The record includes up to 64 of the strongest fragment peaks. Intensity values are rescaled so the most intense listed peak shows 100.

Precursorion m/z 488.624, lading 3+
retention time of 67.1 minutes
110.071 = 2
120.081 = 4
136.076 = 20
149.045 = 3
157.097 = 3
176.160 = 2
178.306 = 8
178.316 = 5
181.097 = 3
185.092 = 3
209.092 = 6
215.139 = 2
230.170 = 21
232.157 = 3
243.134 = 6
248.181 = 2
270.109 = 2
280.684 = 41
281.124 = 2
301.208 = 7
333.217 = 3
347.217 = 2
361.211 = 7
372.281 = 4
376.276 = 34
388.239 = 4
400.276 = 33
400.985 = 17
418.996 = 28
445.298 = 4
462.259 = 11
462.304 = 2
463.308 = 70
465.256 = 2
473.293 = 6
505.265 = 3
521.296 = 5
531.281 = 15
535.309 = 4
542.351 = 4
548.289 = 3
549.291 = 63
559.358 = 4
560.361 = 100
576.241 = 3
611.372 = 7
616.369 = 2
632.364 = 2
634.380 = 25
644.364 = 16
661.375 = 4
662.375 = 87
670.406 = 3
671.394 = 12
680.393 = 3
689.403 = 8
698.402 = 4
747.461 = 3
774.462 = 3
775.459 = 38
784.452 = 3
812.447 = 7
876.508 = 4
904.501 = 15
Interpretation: (tmt)-MTSILEPSK(tmt) (99%)
Mods: a TMT 6/10/11-plex tag on the N-terminus and a TMT 6/10/11-plex tag on K9
Chemical formula: C59[13C]8H116N12[15N]2O19S
Monoisotopic mass: 1462.8471 Da
Intensity explained: 73%
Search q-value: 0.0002
Explained peaks:
560.361  y3
662.375  b4
463.308  y2
549.291  b3
280.684  y3^2
775.459  b5
376.276  y1
634.380  a4
230.170  cleaved tag
644.364  b4-H2O
531.281  b3-H2O
904.501  b6
671.394  y4-H2O
462.259  b2
689.403  y4
361.211  b1
243.134  LE internal
521.296  a3
445.298  y2-H2O
542.351  y3-H2O
876.508  a6
747.461  a5
157.097  PS-CO internal
333.217  a1
232.157  y2^2
185.092  PS internal
215.139  LE-CO internal

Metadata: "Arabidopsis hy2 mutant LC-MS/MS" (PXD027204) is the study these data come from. The sample was sourced from Arabidopsis thaliana. Experimental condition: strain: Col-4; material: seedlings; genotype: wild type; medium: half-strength Murashige and Skoog, 1% sucrose, agar; fraction: 5. Proteins were proteolysed with trypsin. Note that the data were acquired on Orbitrap Fusion Lumos with HCD fragmentation.